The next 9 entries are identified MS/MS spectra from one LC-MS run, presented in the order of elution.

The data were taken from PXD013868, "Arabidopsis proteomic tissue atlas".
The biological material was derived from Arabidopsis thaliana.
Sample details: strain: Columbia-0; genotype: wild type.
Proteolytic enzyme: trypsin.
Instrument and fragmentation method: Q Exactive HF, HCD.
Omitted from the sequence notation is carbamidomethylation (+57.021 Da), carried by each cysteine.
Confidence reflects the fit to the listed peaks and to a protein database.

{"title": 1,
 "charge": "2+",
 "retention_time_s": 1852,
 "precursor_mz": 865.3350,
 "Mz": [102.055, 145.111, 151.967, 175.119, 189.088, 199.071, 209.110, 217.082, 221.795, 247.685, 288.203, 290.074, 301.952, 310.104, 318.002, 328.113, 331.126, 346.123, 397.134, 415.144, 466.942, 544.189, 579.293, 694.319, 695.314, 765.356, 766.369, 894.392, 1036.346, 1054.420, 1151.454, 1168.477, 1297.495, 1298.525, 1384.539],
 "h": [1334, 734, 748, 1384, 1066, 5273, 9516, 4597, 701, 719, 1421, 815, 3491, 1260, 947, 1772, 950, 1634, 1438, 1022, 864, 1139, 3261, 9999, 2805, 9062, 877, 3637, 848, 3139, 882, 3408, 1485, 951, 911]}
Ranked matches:
  ESESENCEAN[Deamidated]GSM[Oxidation]LR [confident, 99%]
PTMs: deamidation on N10 and oxidation on M13; Precursor mass error: -0.7 ppm; Intensity explained: 69%; Backbone bonds with an ion: 11 of 14
Fragment matches: 102.055 = a1 | 175.119 = y1 | 189.088 = a2 | 199.071 = b2-H2O | 217.082 = b2 | 288.203 = y2 | 328.113 = b3-H2O | 331.126 = internal-SEN | 346.123 = b3 | 415.144 = b4-H2O | 544.189 = b5-H2O | 579.293 = y5 | 694.319 = y6 | 765.356 = y7 | 894.392 = y8 | 1036.346 = b9 | 1054.420 = y9 | 1151.454 = y10-NH3 | 1168.477 = y10 | 1297.495 = y11 | 1384.539 = y12

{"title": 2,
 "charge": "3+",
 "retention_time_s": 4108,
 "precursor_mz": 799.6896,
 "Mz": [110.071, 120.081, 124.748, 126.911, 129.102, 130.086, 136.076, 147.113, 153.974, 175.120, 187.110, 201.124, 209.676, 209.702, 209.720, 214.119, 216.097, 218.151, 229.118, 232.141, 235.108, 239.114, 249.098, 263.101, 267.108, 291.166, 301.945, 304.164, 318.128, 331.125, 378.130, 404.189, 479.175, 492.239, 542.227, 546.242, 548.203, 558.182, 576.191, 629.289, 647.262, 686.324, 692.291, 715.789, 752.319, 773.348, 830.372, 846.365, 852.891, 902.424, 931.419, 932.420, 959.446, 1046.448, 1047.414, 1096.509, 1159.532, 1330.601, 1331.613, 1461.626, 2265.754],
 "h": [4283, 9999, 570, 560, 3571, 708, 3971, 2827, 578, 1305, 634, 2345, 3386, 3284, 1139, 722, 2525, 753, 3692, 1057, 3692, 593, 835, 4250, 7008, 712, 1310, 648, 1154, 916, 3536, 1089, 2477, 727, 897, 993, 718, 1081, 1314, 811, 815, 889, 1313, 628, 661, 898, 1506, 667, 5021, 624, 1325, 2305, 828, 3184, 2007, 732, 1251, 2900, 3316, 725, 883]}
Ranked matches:
  FDDTNVTTDLDLDTGSGHNSGSK with an M+1 precursor [confident, 99%]
PTMs: none; Intensity explained: 60%; Backbone bonds with an ion: 15 of 22
Fragment matches: 110.071 = H immonium | 120.081 = F immonium | 129.102 = y1-H2O | 130.086 = y1-NH3 | 147.113 = y1 | 201.124 = internal-VT | 214.119 = internal-NV | 216.097 = internal-TN | 229.118 = internal-DL | 235.108 = a2 | 263.101 = b2 | 291.166 = y3 | 318.128 = internal-TTD | 331.125 = internal-DTN | 378.130 = b3 | 479.175 = b4 | 492.239 = y5 | 576.191 = b5-NH3 | 629.289 = y6 | 686.324 = y7 | 692.291 = b6 | 773.348 = y8 | 830.372 = y9 | 852.891 = y17 2+ | 902.424 = y18 2+ | 931.419 = y10 | 932.420 = y10 isotope | 959.446 = y19 2+ | 1046.448 = y11 | 1159.532 = y12

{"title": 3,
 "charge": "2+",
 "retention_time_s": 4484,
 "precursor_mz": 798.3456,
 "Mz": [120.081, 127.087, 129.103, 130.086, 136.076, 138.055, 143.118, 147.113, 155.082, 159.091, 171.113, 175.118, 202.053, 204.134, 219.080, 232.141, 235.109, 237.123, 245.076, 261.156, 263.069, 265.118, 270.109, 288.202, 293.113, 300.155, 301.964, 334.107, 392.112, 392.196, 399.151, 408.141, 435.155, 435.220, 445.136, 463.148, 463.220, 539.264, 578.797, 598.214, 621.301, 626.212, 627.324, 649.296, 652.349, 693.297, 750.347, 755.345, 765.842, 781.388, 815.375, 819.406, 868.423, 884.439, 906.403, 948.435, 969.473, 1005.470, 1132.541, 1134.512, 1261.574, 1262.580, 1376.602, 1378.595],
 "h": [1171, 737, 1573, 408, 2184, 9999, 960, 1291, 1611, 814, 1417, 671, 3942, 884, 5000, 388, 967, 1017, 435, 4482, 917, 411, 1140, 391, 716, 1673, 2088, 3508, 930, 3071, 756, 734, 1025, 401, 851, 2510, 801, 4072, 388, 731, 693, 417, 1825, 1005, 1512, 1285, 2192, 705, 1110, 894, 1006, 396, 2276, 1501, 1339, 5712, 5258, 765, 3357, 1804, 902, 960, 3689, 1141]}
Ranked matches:
  AM[Oxidation]DEYTSEIFMGGK with an M+1 precursor [confident, 99%]
PTMs: oxidation on M2; Intensity explained: 57%; Backbone bonds with an ion: 12 of 13
Fragment matches: 120.081 = F immonium | 129.103 = y1-H2O | 130.086 = y1-NH3 | 136.076 = Y immonium | 147.113 = y1 | 155.082 = b2-CH4SO | 204.134 = y2 | 219.080 = b2 | 237.123 = internal-YT-CO | 245.076 = internal-DE | 261.156 = y3 | 263.069 = internal-M[Oxidation]D | 265.118 = internal-YT | 270.109 = b3-CH4SO | 293.113 = internal-EY | 334.107 = b3 | 392.112 = internal-M[Oxidation]DE | 392.196 = y4 | 399.151 = b4-CH4SO | 408.141 = internal-DEY | 435.155 = a4 | 445.136 = b4-H2O | 463.148 = b4 | 539.264 = y5 | 598.214 = a5 | 626.212 = b5 | 652.349 = y6 | 765.842 = prec-CH4SO 2+ | 781.388 = y7 | 868.423 = y8 | 969.473 = y9 | 1132.541 = y10 | 1261.574 = y11 | 1262.580 = y11 isotope | 1376.602 = y12

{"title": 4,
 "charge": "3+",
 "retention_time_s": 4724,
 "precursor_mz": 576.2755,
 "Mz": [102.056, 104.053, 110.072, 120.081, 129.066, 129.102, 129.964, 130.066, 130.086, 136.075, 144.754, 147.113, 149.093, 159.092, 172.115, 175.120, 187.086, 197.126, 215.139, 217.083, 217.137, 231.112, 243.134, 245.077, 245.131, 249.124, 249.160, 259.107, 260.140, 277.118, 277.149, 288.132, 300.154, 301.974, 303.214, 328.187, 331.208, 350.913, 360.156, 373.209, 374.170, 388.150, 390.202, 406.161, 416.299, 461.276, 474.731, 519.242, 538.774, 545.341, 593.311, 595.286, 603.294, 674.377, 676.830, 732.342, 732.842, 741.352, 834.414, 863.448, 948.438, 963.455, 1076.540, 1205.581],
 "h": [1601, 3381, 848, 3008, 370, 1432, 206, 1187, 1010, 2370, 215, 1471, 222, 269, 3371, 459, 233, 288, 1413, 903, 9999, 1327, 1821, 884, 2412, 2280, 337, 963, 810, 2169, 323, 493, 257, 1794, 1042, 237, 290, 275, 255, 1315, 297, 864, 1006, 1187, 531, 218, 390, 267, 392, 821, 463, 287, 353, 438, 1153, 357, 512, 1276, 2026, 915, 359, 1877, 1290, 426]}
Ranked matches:
  MLEFELECEEIRK with an M+1 precursor [confident, 99%]
PTMs: only the fixed ones; Intensity explained: 69%; Backbone bonds with an ion: 11 of 12
Fragment matches: 102.056 = E immonium | 104.053 = M immonium | 120.081 = F immonium | 129.102 = y1-H2O | 130.086 = y1-NH3 | 147.113 = y1 | 215.139 = internal-LE-CO | 217.137 = a2 | 243.134 = internal-LE | 245.131 = b2 | 249.124 = internal-EF-CO | 259.107 = internal-EF-H2O | 277.118 = internal-EF | 303.214 = y2 | 374.170 = b3 | 388.150 = internal-EFE-H2O | 390.202 = internal-LEF | 406.161 = internal-EFE | 416.299 = y3 | 519.242 = internal-LEFE | 538.774 = y8 2+ | 545.341 = y4 | 603.294 = y9 2+ | 674.377 = y5 | 676.830 = y10 2+ | 732.342 = y11-H2O 2+ | 732.842 = y11-NH3 2+ | 741.352 = y11 2+ | 834.414 = y6 | 963.455 = y7 | 1076.540 = y8 | 1205.581 = y9

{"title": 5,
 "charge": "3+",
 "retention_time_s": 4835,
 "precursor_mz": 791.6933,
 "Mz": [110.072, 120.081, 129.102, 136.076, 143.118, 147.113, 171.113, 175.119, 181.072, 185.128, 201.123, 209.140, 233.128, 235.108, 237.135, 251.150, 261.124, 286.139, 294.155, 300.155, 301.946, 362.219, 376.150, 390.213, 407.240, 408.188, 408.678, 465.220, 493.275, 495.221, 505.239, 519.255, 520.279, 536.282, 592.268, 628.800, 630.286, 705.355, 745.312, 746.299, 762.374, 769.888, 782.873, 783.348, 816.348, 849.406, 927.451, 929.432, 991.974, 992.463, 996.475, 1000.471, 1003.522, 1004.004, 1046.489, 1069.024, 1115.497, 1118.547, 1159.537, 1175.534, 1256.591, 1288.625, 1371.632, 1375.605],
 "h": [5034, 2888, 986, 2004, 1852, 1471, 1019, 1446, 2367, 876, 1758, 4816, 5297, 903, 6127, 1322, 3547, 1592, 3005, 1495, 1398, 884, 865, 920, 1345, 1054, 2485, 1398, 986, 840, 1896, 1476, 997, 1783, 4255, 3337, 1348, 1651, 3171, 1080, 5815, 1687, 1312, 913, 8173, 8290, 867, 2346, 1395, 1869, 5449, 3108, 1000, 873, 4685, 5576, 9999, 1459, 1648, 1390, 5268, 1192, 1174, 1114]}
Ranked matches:
  DRASAEDALADPYFSGLSNSER with an M+2 precursor [probable, 90%]
PTMs: none; Intensity explained: 60%; Backbone bonds with an ion: 14 of 21
Fragment matches: 120.081 = F immonium | 136.076 = Y immonium | 143.118 = internal-GL-CO | 171.113 = internal-GL | 175.119 = y1 | 185.128 = internal-AL | 201.123 = internal-LS | 233.128 = internal-PY-CO | 235.108 = internal-FS | 261.124 = internal-PY | 300.155 = internal-DAL | 376.150 = internal-DPY | 408.678 = b8 2+ | 465.220 = b9 2+ | 495.221 = internal-PYFS | 505.239 = y4 | 592.268 = y5 | 628.800 = y11 2+ | 630.286 = b6 | 705.355 = y6 | 745.312 = b7 | 762.374 = y7 | 816.348 = b8 | 849.406 = y8 | 929.432 = b9 | 996.475 = y9 | 1000.471 = b10 | 1115.497 = b11 | 1159.537 = y10 | 1256.591 = y11 | 1375.605 = b13

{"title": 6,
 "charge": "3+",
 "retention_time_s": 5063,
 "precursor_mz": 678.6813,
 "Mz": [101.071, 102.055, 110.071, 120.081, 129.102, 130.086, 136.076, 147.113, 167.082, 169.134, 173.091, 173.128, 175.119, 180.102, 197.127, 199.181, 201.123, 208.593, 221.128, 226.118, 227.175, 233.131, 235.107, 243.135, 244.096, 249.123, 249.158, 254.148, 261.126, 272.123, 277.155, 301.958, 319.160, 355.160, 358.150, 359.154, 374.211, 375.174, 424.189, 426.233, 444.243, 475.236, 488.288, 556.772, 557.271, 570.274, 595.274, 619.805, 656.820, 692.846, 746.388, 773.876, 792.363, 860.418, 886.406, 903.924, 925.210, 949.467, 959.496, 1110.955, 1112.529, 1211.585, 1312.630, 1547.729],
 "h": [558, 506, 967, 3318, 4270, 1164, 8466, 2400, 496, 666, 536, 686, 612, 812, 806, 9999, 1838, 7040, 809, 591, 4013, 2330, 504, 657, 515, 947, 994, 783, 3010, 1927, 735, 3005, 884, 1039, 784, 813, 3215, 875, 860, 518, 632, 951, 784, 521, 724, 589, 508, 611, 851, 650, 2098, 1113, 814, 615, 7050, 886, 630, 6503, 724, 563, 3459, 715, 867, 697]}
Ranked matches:
  LLM[Oxidation]IYATVYPEKFEGDK with an M+1 precursor [confident, 99%]
PTMs: oxidation on M3; Intensity explained: 62%; Backbone bonds with an ion: 10 of 16
Fragment matches: 102.055 = E immonium | 120.081 = F immonium | 129.102 = y1-H2O | 130.086 = y1-NH3 | 136.076 = Y immonium | 147.113 = y1 | 173.091 = internal-AT | 173.128 = internal-TV-CO | 199.181 = a2 | 201.123 = internal-TV | 227.175 = b2 | 233.131 = internal-LM[Oxidation]-CO | 235.107 = internal-YA | 249.158 = internal-IY-CO | 261.126 = internal-LM[Oxidation] | 277.155 = internal-IY | 319.160 = y3 | 374.211 = b3 | 424.189 = internal-M[Oxidation]IY | 475.236 = y8 2+ | 556.772 = y9 2+ | 557.271 = y9 2+ isotope | 595.274 = y5 | 656.820 = y11 2+ | 773.876 = y13 2+ | 903.924 = y15 2+ | 949.467 = y8 | 1112.529 = y9 | 1211.585 = y10 | 1312.630 = y11

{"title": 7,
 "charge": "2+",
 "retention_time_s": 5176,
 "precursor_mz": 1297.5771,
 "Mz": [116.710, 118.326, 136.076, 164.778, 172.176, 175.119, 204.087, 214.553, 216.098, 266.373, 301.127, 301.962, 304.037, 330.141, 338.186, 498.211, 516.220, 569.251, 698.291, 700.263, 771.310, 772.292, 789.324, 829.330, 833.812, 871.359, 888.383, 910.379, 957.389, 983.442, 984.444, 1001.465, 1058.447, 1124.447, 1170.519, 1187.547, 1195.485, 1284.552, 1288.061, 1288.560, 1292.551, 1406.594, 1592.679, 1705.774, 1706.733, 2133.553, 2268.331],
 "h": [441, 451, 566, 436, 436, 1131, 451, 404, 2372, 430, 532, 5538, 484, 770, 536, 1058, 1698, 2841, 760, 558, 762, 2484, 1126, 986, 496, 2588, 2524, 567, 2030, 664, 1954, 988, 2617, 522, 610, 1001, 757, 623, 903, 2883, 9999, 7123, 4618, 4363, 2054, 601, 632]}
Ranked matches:
  NTNWSDAVLWNPHTQMEACYR with an M+1 precursor [confident, 99%]
PTMs: only the fixed ones; Intensity explained: 82%; Backbone bonds with an ion: 17 of 20
Fragment matches: 136.076 = Y immonium | 175.119 = y1 | 216.098 = b2 | 301.127 = internal-NW | 330.141 = b3 | 338.186 = y2 | 498.211 = y3 | 516.220 = b4 | 569.251 = y4 | 698.291 = y5 | 700.263 = b6-H2O | 771.310 = b7-H2O | 772.292 = b7-NH3 | 789.324 = b7 | 829.330 = y6 | 871.359 = b8-NH3 | 888.383 = b8 | 957.389 = y7 | 983.442 = b9-H2O | 984.444 = b9-NH3 | 1001.465 = b9 | 1058.447 = y8 | 1170.519 = b10-NH3 | 1187.547 = b10 | 1195.485 = y9 | 1284.552 = b11-NH3 | 1288.061 = prec-H2O 2+ | 1288.560 = prec-NH3 2+ | 1292.551 = y10 | 1406.594 = y11 | 1592.679 = y12 | 1705.774 = y13

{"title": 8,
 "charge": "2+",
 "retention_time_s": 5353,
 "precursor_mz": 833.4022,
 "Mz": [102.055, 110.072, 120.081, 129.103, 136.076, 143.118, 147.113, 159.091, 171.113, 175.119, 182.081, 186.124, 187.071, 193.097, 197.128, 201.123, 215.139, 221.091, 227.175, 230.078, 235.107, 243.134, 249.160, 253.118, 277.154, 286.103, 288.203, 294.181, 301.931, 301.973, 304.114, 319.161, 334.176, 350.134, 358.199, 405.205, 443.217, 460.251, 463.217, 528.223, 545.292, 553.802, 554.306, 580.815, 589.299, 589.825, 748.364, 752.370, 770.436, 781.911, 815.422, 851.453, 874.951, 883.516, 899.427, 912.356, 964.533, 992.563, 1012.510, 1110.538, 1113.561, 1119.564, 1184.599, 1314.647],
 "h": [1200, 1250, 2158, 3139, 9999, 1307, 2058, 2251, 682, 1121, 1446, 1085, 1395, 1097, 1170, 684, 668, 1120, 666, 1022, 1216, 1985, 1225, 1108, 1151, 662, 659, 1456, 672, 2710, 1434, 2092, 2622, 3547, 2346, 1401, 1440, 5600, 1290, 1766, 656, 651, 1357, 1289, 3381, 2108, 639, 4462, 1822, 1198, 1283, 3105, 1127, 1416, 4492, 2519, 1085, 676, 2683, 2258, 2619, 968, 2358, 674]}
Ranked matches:
  GYLM[Oxidation]ATLFYEPSTR with an M+1 precursor [confident, 99%]
PTMs: oxidation on M4; Intensity explained: 35%; Backbone bonds with an ion: 9 of 13
Fragment matches: 102.055 = E immonium | 120.081 = F immonium | 136.076 = Y immonium | 175.119 = y1 | 193.097 = a2 | 221.091 = b2 | 334.176 = b3 | 460.251 = y4 | 589.299 = y5 | 748.364 = b7-H2O | 899.427 = y7 | 1012.510 = y8 | 1113.561 = y9 | 1184.599 = y10

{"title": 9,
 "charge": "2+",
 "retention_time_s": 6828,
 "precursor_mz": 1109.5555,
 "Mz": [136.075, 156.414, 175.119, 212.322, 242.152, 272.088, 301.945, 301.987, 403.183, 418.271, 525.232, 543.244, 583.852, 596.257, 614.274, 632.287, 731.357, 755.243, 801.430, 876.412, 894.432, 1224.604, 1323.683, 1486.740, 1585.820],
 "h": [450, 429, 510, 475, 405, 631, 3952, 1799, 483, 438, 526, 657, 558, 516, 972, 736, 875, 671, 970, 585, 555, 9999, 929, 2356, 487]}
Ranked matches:
  DSSLASAVYVPYYPGLDLMR with an M+1 precursor [probable, 90%]
PTMs: none; Intensity explained: 68%; Backbone bonds with an ion: 7 of 19
Fragment matches: 136.075 = Y immonium | 175.119 = y1 | 272.088 = b3-H2O | 403.183 = b4 | 543.244 = b6-H2O | 614.274 = b7-H2O | 632.287 = b7 | 731.357 = b8 | 801.430 = y7 | 876.412 = b9-H2O | 894.432 = b9 | 1224.604 = y10 | 1323.683 = y11 | 1486.740 = y12 | 1585.820 = y13